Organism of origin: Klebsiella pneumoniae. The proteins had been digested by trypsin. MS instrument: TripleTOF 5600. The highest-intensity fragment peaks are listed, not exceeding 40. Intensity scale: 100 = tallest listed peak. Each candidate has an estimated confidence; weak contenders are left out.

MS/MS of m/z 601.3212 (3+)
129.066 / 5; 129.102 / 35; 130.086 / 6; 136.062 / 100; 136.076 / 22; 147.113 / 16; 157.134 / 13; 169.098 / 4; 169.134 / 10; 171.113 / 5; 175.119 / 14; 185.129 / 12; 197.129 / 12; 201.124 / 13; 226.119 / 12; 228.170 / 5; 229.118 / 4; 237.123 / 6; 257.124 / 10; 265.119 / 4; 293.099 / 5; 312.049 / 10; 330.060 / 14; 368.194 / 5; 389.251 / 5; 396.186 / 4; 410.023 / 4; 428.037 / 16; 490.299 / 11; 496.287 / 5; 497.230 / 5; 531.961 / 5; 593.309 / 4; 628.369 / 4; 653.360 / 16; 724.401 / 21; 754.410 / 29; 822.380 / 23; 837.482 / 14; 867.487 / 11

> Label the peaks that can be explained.
129.102 [y1-H2O] | 754.410 [y6] | 822.380 [b7] | 136.076 [imm(Y)] | 724.401 [b7-H3PO4] | 147.113 [y1] | 653.360 [y5] | 837.482 [b8-H3PO4] | 490.299 [y4] | 867.487 [y7] | 130.086 [y1-NH3] | 389.251 [y3] | 228.170 [b2] | 496.287 [b5-H3PO4]

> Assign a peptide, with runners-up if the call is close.
  KVS[Phospho]QALDILTYTNKK, probability 99%

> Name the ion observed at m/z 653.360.
The ion at m/z 653.360 is y5, corresponding to the last 5 residues (YTNKK), charge 1+.

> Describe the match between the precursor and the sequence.
A theoretical m/z of 601.3202 puts the error at +1.7 ppm.

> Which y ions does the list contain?
y1, y3, y4, y5, y6 and y7.